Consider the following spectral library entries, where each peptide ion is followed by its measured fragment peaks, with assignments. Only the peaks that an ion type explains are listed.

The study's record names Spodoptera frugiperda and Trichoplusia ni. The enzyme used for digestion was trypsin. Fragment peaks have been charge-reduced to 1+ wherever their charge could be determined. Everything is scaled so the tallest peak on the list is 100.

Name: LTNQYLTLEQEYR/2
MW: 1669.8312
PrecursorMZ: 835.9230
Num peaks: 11
136.076 30 immonium Y
175.119 38 y1
187.144 29 a2
197.129 18 b2-H2O
215.139 29 b2
338.183 49 y2
595.284 34 y4
724.326 38 y5
938.457 100 y7
1051.542 97 y8
1214.607 76 y9
Match confidence: confident

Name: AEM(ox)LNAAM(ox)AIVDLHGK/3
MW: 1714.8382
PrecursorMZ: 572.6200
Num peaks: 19
110.072 61 immonium H
129.102 29 y1-H2O
130.086 19 y1-NH3
147.113 31 y1
173.092 78 a2
201.087 46 b2
204.134 31 y2
341.193 80 y3
348.123 25 b3
399.223 14 int. AIVD
454.278 52 y4
465.245 18 int. VDLH
569.309 47 y5
646.287 37 b6
668.375 100 y6
717.326 15 b7
781.457 39 y7
852.494 47 y8
999.530 17 y9
Match confidence: confident

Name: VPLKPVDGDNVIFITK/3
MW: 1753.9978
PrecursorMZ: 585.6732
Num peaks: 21
120.081 45 immonium F
129.102 100 y1-H2O
130.086 17 y1-NH3
147.113 29 y1
169.134 31 a2
197.129 22 b2
211.144 19 b4-NH3^2
230.150 11 y2-H2O
248.161 57 y2
312.153 10 int. PVD
327.201 8 int. NVI
339.239 12 int. PLK
361.245 22 y3
484.206 9 int. PVDGD
508.315 39 y4
621.397 48 y5
720.470 8 y6
921.497 8 b9
1035.548 22 b10
1121.582 8 y10
1317.706 21 y12
Match confidence: confident

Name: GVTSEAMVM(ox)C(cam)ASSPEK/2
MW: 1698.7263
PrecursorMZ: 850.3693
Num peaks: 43
129.102 88 a2
130.086 14 y1-NH3
147.113 34 y1
157.097 55 b2
161.092 10 int. TS-CO
171.077 37 int. TS-H2O
189.087 22 int. TS
199.071 8 int. SE-H2O
199.108 8 int. PE-CO
201.087 8 int. EA
201.123 9 int. VT
217.082 18 int. SE
227.103 18 int. PE
240.134 24 b3-H2O
258.145 41 b3
276.155 10 y2
288.118 27 int. SEA
300.120 27 int. TSE-H2O
308.074 9 int. M(ox)C(cam)
318.129 13 int. TSE
327.166 21 b4-H2O
355.200 10 y3-H2O
373.208 100 y3
379.110 12 int. M(ox)C(cam)A
389.166 17 int. TSEA
443.210 10 y4-NH3
456.208 9 b5-H2O
460.241 45 y4
527.247 14 b6-H2O
545.255 9 b6
547.273 37 y5
618.311 21 y6
778.340 41 y7
861.377 49 y8-CH4SO
925.374 50 y8
960.445 55 y9-CH4SO
1024.445 43 y9
1091.486 49 y10-CH4SO
1155.486 30 y10
1162.523 54 y11-CH4SO
1226.520 33 y11
1291.563 14 y12-CH4SO
1378.600 16 y13-CH4SO
Match confidence: confident

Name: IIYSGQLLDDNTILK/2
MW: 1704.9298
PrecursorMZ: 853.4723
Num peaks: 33
129.103 12 y1-H2O
130.087 8 y1-NH3
136.076 59 immonium Y
147.113 18 y1
186.087 9 int. GQ
199.181 100 a2
223.108 11 int. YS-CO
227.175 62 b2
233.093 3 int. YS-H2O
249.160 8 int. IY-CO
251.102 20 int. YS
260.197 19 y2
273.119 17 int. SGQ
277.155 5 int. IY
299.172 7 int. GQL
373.281 6 y3
386.203 11 int. SGQL
390.241 6 b3
436.183 10 int. YSGQ
446.153 7 int. DDNT
474.329 6 y4
588.372 14 y5
644.335 5 b6-H2O
662.350 7 b6
703.401 14 y6
818.426 28 y7
931.509 32 y8
1044.596 24 y9
1155.629 5 y10-NH3
1229.676 16 y11
1316.704 19 y12
1462.748 4 y13-NH3
1479.772 15 y13
Match confidence: confident